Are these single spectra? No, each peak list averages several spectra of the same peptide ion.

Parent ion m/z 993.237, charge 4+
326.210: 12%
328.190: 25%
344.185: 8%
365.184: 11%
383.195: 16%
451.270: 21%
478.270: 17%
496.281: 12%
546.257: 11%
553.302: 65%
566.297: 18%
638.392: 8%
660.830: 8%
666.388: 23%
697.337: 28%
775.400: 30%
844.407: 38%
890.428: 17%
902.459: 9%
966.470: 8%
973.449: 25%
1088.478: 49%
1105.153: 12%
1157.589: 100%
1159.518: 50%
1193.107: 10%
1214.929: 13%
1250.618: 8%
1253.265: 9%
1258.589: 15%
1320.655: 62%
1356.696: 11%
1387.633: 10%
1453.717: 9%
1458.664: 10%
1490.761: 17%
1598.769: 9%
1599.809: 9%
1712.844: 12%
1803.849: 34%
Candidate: LVDPEAFGVHGIADEFLLDKPTFAEVADEFMDYIR (prob. 0.90)
Modifications: none | Bonds covered: 14 of 34 | Source protein: DNA polymerase III subunit epsilon (dnaQ, P03007) | Location: 57-91
Assignments: b3 = 328.190; y3 = 451.270; internal PTFAE = 546.257; y4 = 566.297; y5 = 697.337; y6 = 844.407; y16++ = 966.470; y7 = 973.449; y8 = 1088.478; y9 = 1159.518; y32+++ = 1214.929; y33+++ = 1253.265; y10 = 1258.589; b25++ = 1356.696; y11 = 1387.633; y12 = 1458.664; b28-NH3++ = 1490.761; y15 = 1803.849

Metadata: In terms of species, the sample is from Escherichia coli. Fragmentation = HCD.